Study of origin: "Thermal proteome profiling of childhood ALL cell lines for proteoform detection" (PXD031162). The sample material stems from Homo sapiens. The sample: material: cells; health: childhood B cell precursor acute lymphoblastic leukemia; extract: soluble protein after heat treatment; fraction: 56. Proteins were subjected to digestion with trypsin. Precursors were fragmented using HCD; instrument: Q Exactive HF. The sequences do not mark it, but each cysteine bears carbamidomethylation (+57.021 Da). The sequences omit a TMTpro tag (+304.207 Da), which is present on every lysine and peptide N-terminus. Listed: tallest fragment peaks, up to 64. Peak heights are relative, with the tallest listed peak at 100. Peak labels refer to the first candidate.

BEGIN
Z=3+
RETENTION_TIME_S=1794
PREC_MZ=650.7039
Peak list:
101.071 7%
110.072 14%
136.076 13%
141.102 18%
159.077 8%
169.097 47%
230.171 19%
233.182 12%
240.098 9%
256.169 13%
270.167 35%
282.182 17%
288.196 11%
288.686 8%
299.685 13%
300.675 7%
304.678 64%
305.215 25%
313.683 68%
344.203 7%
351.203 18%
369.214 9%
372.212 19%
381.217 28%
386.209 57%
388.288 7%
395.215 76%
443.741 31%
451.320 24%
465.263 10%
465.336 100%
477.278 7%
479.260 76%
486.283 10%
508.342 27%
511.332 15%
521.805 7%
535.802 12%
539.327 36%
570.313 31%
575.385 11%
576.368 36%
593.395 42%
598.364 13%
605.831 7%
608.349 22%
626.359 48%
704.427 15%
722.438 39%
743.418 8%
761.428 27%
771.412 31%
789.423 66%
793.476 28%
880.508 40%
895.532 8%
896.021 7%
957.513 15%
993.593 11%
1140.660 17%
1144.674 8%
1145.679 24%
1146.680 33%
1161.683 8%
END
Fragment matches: no ion series assigned
Peptide matches: no confident match
Neutral mass: 1949.090 Da